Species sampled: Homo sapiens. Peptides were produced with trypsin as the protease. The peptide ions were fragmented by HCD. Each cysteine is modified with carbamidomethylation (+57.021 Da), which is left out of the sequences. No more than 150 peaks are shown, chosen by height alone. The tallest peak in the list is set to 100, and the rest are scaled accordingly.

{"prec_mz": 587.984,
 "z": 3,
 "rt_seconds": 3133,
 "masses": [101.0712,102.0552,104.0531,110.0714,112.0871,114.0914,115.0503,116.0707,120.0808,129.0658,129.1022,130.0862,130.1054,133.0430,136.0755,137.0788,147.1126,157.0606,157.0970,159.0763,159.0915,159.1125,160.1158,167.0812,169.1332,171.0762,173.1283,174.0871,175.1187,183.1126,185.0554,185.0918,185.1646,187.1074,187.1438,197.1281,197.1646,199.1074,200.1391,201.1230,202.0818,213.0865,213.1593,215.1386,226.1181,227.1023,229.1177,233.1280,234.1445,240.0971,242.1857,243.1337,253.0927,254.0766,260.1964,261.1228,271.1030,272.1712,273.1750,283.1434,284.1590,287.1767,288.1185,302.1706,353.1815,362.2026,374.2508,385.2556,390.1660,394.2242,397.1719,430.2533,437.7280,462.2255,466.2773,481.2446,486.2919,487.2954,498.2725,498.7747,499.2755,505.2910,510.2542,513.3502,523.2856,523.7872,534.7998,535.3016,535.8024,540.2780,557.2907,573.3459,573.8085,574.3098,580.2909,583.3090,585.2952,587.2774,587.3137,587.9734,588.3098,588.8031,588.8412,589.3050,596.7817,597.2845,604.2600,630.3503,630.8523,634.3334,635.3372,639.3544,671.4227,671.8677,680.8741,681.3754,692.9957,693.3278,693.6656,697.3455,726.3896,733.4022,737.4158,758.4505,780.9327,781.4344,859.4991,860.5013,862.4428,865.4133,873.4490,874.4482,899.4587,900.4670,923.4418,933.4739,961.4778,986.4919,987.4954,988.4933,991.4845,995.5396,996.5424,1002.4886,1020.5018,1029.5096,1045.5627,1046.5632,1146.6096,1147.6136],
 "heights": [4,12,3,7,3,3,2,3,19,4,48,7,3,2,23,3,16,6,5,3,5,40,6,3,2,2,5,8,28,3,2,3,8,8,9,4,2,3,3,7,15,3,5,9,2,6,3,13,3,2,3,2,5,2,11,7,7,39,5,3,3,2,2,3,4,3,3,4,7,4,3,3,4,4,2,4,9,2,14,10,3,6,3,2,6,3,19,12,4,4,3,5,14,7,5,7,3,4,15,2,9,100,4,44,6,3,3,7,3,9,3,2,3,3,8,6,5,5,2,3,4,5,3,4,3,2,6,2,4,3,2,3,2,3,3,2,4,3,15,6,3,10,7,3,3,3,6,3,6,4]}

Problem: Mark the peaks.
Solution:
102.0552 E immonium
112.0871 R-NH3 immonium
174.0871 a2
175.1187 y1
185.0554 b2-NH3
202.0818 b2
271.1030 b3-H2O
272.1712 y2
273.1750 y2 iso1
284.1590 int. SLT-H2O
288.1185 int. TGE
302.1706 int. SLT
385.2556 y3
430.2533 y8++
513.3502 y4
523.2856 y10++
523.7872 y10++ iso1
573.8085 y11++
574.3098 y11++ iso1
630.3503 y12++
630.8523 y12++ iso1
671.4227 y6
671.8677 y13-H2O++
680.8741 y13++
681.3754 y13++ iso1
737.4158 y14++
758.4505 y7
780.9327 y15++
781.4344 y15++ iso1
859.4991 y8
860.5013 y8 iso1
1045.5627 y10
1046.5632 y10 iso1
1146.6096 y11
1147.6136 y11 iso1

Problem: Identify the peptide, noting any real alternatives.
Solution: NSSLTLTGETSSAKLPR
Assignment confidence: 99%

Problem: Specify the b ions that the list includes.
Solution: b2.

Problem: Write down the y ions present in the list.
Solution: y1, y2, y3, y4, y6, y7, y8, y10, y11, y12, y13, y14 and y15.